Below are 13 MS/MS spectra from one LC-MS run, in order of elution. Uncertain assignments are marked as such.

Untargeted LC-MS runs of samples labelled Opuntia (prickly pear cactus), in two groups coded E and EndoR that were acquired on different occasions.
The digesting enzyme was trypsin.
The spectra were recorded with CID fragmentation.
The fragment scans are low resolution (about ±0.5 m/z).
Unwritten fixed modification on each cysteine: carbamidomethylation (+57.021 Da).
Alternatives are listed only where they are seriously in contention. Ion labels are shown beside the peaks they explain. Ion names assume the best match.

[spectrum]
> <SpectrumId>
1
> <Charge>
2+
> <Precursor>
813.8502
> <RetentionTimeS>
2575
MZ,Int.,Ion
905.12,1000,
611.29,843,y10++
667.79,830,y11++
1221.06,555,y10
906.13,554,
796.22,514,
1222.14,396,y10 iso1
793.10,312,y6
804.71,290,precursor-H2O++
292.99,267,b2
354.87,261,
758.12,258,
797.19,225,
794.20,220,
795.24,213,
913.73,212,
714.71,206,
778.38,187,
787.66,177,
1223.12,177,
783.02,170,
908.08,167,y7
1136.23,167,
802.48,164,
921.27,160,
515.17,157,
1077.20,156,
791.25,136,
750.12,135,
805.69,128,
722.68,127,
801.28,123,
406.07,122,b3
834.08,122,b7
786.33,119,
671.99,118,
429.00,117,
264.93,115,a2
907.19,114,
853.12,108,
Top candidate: YELPTDDPDYENR [0.90]
Precursor neutral mass: 1625.686 Da

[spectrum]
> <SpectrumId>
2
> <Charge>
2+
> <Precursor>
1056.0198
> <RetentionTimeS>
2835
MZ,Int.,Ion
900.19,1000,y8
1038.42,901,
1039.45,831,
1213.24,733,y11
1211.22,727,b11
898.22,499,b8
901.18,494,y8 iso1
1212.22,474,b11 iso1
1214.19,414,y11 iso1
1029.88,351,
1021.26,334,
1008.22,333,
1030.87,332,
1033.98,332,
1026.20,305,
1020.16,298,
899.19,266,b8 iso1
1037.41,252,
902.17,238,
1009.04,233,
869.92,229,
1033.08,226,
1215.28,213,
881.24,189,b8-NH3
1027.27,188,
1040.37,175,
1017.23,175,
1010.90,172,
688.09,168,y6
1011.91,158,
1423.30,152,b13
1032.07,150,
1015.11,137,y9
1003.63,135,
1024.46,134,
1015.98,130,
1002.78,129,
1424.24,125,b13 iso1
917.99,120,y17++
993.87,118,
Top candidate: YIVEAANHPTDPDADEILK [0.90]
Precursor neutral mass: 2110.025 Da

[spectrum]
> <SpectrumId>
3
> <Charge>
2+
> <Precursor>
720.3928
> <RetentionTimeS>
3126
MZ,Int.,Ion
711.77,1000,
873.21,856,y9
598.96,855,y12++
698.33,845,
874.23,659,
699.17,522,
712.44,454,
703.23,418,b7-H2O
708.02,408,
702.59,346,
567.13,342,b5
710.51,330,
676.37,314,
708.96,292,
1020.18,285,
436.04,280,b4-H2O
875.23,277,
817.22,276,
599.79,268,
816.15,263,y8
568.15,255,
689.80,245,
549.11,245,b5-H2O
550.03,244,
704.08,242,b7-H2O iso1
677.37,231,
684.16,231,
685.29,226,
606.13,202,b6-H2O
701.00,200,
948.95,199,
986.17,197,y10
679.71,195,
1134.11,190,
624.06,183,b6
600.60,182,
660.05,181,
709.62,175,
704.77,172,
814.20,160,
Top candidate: ENPLLGPSSDALVK [0.90]
Precursor neutral mass: 1438.771 Da

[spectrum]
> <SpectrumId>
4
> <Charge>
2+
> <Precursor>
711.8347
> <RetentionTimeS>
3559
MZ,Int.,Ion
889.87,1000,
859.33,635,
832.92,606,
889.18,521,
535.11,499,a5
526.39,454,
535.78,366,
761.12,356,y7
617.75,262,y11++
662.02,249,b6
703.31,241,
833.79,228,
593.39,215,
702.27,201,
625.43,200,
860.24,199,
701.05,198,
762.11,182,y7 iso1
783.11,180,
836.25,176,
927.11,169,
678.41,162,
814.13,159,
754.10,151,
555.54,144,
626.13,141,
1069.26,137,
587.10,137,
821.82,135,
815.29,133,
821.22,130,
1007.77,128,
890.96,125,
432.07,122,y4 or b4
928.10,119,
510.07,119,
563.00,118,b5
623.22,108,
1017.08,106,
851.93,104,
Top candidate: GMQDMVSEIDAVK [0.90]
Precursor neutral mass: 1421.655 Da

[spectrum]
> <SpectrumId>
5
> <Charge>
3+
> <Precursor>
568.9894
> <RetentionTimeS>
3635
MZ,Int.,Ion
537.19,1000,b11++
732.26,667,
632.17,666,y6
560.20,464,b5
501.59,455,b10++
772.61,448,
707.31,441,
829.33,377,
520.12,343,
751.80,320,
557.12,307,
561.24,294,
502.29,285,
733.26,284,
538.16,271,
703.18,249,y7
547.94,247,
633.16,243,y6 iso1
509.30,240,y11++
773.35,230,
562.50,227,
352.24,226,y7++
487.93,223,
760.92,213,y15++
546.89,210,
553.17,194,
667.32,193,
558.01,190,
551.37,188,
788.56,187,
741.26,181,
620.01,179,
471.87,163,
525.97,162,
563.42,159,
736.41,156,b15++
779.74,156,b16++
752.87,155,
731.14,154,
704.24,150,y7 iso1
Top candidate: LAYVLQGTGVAGIEVSK [0.90]
Precursor neutral mass: 1703.946 Da

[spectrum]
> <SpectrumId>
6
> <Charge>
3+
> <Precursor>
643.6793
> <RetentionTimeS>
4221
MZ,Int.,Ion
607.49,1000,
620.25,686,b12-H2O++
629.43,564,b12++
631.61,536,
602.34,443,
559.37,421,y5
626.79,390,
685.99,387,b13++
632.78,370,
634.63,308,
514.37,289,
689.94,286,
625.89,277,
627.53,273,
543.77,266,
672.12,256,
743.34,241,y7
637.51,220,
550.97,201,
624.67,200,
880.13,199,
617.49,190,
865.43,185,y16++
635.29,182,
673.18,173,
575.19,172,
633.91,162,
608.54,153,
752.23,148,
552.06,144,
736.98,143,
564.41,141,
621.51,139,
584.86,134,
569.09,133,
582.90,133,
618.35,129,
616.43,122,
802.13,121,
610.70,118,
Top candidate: AQLISNINACTAIADVVR [0.90]
Precursor neutral mass: 1928.016 Da

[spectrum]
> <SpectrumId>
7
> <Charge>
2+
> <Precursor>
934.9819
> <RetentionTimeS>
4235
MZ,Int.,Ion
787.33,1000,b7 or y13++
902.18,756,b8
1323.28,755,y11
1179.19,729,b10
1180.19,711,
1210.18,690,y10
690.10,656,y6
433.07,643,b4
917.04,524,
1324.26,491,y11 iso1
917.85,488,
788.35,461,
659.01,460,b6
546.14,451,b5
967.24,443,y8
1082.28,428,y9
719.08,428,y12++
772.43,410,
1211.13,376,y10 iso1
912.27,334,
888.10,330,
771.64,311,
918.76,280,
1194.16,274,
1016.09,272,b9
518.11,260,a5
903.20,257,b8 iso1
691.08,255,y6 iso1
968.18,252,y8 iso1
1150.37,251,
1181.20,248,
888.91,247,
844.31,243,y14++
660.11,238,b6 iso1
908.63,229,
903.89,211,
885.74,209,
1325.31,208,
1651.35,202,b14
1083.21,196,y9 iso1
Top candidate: [Gln->pyro-Glu]-QALHLLQDNYPEFVAK [0.99]
Precursor neutral mass: 1867.949 Da

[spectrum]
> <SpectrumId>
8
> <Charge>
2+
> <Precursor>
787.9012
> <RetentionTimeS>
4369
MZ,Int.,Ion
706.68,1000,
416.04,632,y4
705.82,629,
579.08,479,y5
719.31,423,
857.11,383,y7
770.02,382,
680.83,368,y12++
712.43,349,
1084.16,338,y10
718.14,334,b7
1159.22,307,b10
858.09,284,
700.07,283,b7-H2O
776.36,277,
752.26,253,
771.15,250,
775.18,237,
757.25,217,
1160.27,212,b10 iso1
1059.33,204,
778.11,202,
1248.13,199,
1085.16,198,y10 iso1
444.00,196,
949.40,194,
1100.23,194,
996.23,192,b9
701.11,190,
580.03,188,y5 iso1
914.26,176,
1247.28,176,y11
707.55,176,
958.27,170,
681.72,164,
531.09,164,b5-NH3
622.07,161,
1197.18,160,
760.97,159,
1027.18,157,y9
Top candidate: TLLYGGIFMYPGDK [0.99]
Precursor neutral mass: 1573.788 Da

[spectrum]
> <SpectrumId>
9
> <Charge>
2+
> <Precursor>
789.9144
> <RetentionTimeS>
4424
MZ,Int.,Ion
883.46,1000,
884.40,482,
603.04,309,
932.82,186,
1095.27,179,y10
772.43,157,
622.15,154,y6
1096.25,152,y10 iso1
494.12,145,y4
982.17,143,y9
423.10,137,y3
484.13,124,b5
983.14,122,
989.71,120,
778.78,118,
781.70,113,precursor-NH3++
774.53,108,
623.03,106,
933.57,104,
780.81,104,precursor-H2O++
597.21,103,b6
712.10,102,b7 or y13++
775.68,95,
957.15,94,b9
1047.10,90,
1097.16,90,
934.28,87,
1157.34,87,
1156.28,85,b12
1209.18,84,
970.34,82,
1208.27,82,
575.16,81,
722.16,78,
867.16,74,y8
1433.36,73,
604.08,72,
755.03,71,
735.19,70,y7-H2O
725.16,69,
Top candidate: GVDVILDNMGAAYLK [0.99]
Precursor neutral mass: 1577.814 Da

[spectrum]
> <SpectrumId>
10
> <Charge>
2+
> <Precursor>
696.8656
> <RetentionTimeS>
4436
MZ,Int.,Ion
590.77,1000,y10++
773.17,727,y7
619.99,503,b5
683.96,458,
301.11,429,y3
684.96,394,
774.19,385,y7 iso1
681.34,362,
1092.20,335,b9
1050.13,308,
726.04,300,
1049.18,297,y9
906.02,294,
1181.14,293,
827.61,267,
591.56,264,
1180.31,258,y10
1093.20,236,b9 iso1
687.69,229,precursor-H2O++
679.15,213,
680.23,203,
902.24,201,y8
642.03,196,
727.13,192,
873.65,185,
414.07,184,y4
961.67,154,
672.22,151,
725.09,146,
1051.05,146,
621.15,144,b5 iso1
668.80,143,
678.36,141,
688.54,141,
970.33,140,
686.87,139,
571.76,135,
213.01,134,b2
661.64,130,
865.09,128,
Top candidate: IVMFEPFDLPGK [0.99]
Precursor neutral mass: 1391.717 Da

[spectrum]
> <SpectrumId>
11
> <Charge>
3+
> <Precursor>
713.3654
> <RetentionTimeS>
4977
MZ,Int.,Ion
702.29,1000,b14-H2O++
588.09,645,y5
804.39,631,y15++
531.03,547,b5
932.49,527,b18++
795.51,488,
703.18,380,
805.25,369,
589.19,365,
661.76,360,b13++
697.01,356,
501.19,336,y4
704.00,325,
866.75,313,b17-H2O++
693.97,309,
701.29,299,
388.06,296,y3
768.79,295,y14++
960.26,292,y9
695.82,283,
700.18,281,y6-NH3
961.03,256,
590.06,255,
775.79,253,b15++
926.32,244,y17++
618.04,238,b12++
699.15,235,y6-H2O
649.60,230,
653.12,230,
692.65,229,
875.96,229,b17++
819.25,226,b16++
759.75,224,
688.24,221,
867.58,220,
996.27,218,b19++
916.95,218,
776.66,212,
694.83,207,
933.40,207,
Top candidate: SSLGWAIDSNFGSVESLIQK [0.90]
Precursor neutral mass: 2137.074 Da

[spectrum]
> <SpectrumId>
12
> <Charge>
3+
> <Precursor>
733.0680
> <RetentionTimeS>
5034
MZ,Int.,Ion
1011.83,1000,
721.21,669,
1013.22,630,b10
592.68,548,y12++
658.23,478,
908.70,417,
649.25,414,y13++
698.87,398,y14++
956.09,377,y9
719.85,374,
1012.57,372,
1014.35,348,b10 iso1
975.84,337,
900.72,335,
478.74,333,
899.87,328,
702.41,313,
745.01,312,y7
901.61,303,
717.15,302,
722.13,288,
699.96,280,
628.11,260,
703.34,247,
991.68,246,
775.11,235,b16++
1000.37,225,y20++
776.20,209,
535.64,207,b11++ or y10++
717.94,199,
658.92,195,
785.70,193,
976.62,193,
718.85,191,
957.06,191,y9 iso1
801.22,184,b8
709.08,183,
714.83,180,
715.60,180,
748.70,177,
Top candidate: VVAAYLLAVLGGNPNPSADDLK [0.90]
Precursor neutral mass: 2196.182 Da

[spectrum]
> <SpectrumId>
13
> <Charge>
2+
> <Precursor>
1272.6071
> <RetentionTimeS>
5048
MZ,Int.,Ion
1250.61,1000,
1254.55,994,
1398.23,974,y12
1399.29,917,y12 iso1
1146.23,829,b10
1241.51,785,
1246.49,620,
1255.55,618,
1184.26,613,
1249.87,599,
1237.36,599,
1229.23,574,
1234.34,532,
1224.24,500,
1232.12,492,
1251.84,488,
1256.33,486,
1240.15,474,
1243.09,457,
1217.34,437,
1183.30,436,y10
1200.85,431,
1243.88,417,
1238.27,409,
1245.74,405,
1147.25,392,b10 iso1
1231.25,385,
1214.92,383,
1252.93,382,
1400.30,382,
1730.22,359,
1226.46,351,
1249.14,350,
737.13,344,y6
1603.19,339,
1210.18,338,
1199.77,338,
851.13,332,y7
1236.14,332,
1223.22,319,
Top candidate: NLTEEEVAFISQCATNYTNLAR [0.60]; else anything else [0.40]
Precursor neutral mass: 2543.200 Da